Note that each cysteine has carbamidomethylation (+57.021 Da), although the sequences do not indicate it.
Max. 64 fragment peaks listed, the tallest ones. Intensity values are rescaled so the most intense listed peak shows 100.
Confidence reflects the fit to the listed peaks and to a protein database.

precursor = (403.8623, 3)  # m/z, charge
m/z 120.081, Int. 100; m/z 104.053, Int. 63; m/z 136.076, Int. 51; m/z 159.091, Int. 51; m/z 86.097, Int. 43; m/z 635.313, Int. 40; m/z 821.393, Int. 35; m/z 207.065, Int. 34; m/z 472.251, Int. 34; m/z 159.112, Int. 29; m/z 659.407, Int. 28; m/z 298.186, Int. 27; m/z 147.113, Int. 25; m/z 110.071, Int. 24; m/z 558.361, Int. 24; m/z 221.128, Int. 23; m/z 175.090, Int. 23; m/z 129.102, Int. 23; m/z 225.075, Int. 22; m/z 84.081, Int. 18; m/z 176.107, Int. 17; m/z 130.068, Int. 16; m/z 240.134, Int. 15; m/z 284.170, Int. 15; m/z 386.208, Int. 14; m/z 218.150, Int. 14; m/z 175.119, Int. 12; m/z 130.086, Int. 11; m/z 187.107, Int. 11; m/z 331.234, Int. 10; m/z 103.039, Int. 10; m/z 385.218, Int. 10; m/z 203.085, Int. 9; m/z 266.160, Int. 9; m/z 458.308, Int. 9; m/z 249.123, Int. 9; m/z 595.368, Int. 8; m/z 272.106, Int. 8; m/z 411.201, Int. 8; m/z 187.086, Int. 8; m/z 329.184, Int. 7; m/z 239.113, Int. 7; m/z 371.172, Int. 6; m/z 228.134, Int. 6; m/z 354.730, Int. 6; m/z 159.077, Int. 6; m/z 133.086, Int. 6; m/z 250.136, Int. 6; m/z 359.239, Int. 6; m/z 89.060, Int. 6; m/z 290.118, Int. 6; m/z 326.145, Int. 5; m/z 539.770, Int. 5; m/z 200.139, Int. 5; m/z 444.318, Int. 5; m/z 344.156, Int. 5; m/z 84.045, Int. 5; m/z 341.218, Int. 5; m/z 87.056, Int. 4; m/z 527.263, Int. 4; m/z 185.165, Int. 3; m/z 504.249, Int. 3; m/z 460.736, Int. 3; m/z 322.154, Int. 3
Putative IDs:
1) MASVWYSTHK (99%)
Modifications: none | Molecular formula: C55H80N14O15S | Precursor error: +0.2 ppm | Intensity explained: 51% | Bonds covered: 9 of 9 | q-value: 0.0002 | Stretches of unproven order: none
Fragment ions: 84.081: imm. K-NH3; 104.053: imm. M; 110.071: imm. H; 129.102: y1-H2O; 130.086: y1-NH3; 136.076: imm. Y; 147.113: y1; 159.077: int. AS; 159.091: imm. W; 159.112: int. SV-CO; 175.090: a2; 187.107: int. SV; 203.085: b2; 239.113: int. TH; 266.160: y2-H2O; 272.106: b3-H2O; 284.170: y2; 290.118: b3; 326.145: int. STH; 371.172: b4-H2O; 385.218: y3; 411.201: y6^2+; 460.736: y7^2+; 472.251: y4; 504.249: y8^2+; 539.770: y9^2+; 635.313: y5; 821.393: y6

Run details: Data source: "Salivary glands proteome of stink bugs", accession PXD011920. Comparative proteomics of salivary glands from two phytophagous stink bugs, the invasive brown marmorated stink bug and the native southern green stink bug, to characterise salivary proteins potentially involved in plant-insect interactions. Salivary glands were dissected from mature females of each species and analysed by LC-MS/MS. The sample: material: salivary glands (mature females); extract: soluble protein, trypsin digest. The protein sample was treated with trypsin for digestion. The experiment used Q Exactive Plus as its mass spectrometer.